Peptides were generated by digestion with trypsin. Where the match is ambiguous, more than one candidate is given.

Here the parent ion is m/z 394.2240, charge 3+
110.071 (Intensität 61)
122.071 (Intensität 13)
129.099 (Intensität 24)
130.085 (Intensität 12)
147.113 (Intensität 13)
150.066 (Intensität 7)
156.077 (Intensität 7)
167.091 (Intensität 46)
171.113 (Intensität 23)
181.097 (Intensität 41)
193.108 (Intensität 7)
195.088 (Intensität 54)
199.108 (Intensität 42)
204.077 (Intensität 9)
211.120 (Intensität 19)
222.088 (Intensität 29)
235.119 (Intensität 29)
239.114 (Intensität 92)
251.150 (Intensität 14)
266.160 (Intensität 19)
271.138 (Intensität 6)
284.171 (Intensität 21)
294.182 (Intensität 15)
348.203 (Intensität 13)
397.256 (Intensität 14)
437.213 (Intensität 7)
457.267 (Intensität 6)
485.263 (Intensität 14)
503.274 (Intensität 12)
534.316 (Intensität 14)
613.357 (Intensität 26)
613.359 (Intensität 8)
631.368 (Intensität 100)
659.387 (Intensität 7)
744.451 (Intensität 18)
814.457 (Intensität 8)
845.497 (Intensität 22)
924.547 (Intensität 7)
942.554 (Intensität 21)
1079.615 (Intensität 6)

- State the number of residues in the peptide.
  10 residues long.

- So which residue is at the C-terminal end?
  Lysine, symbol K.

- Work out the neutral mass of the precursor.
  Applying (m/z − 1.00728) × 3 yields 1179.650 Da.

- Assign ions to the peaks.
  - 147.113: y1 +K
- 284.171: y2 +H
- 397.256: y3 +L
- 534.316: y4 +H
- 631.368: y5 +P
- 744.451: y6 +I
- 845.497: y7 +T
- 942.554: y8 +P
- 1079.615: y9 +H
- 239.114: b2 +TH
- 437.213: b4 +PT
- 130.085: y1-17
- 266.160: y2-18
- 924.547: y8-18
- 211.120: a2
- 171.113: int(PT-28)
- 181.097: int(PT-18)
- 199.108: int(PT)
- 235.119: int(HP)
- 251.150: int(HL)
- 348.203: int(IPH)
- 485.263: int(PHLH)
- 659.387: int(PTIPHL)
- 110.071: immonium H

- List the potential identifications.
    THPTIPHLHK (0.99)

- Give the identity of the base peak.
  The m/z 631.368 peak is y5, meaning the last 5 residues (PHLHK), charge 1+.

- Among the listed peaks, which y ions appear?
  y1, y2, y3, y4, y5, y6, y7, y8 and y9.